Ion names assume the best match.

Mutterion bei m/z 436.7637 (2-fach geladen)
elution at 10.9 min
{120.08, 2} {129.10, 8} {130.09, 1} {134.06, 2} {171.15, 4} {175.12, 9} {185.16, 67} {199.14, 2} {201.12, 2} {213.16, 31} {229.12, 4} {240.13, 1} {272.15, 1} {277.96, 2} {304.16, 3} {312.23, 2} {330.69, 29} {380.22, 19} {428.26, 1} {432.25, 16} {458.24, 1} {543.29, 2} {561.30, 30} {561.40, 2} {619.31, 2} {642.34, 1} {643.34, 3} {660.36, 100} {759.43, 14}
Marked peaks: 171.15 (internal VV-CO), 175.12 (y1), 185.16 (a2), 199.14 (internal VV), 201.12 (internal VE-CO), 213.16 (b2), 229.12 (internal VE), 272.15 (y4-H2O++), 304.16 (y2), 312.23 (b3), 330.69 (y5++), 380.22 (y6++), 432.25 (y3), 543.29 (y4-H2O), 561.30 (y4), 643.34 (y5-NH3), 660.36 (y5), 759.43 (y6)
Likeliest peptide: LVVEKER - almost certain, 99%
Calculated mass: 871.5127 Da
Error: +0.1 ppm
Matched intensity: 93%
Cleavages seen: 6 of 6
Organism: Caenorhabditis elegans
Order taken from the database: none

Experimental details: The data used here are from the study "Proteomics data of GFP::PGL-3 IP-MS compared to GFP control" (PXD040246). The sample material stems from Caenorhabditis elegans. Sample details: material: embryos; treatment: heat stress (26 °C); extract: GFP-Trap immunoprecipitation. Proteolytic enzyme: trypsin. The mass spectrometer used was Orbitrap Exploris 480, with HCD as the fragmentation method.